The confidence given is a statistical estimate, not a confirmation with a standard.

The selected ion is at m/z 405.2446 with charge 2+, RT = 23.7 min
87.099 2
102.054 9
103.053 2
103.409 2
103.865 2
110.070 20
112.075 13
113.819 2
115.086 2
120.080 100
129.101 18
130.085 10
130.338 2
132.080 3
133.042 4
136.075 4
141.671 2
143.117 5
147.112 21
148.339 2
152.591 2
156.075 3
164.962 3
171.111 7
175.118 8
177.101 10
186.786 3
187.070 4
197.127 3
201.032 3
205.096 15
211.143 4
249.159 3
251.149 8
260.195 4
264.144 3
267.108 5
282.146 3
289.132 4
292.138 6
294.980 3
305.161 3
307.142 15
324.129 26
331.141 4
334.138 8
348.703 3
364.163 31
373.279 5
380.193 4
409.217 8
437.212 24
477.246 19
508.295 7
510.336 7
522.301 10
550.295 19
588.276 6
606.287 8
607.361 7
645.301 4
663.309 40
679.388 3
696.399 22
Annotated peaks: {"102.054": "immonium E", "110.070": "immonium H", "129.101": "y1-H2O", "130.085": "y1-NH3", "143.117": "a2", "147.112": "y1", "171.111": "b2", "260.195": "y2", "282.146": "b3-H2O", "324.129": "internal-GEH", "348.703": "y6(2+)", "373.279": "y3", "380.193": "internal-EHL", "409.217": "a4", "437.212": "b4", "510.336": "y4", "522.301": "a5", "550.295": "b5", "696.399": "y6"}
Peptide matches: {"LGEHLLK": "99%"}
Chemical formula: C37H64N10O10
Precursor error: -7.5 ppm
Share of listed intensity explained: 37%
Bond coverage: 6 of 6
Taxon: Flavobacterium johnsoniae
Further peaks fit a co-eluting peptide: FGEIGC(cam)K [z=2] - b2 205.096, y2 307.142, b3 334.138, y3 364.163, y4 477.246, y5 606.287, y6 663.309

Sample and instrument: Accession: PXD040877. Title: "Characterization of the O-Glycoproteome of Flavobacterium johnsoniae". The sample was obtained from Flavobacterium johnsoniae UW101. The sample: strain: UW101; material: soluble fraction; extract: SDS-PAGE gel bands, trypsin digest. The protease here was trypsin. Recorded on Orbitrap Fusion Lumos.